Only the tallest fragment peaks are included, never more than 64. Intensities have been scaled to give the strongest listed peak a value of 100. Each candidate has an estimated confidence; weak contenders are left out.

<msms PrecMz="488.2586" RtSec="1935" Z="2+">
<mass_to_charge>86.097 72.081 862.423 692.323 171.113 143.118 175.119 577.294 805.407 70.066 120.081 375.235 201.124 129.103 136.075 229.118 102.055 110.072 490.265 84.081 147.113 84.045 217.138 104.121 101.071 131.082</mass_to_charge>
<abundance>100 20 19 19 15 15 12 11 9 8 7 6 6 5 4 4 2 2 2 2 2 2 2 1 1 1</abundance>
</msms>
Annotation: {"86.097": "immonium L/I", "72.081": "immonium V", "862.423": "y8", "692.323": "y6", "171.113": "b2", "143.118": "a2", "175.119": "y1", "577.294": "y5", "805.407": "y7", "375.235": "y3", "201.124": "internal TV", "229.118": "internal LD", "490.265": "y4"}
Potential peptides:
- LGLDSDTVR, confident, 99%
PTMs: none
Calculated monoisotopic mass: 974.5033 Da
Bond coverage: 7 of 8
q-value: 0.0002

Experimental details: The sample was taken from Microbacterium sp. The sample: strain: HG3. Peptides were produced with trypsin as the protease. The mass spectrometer was Q Exactive HF.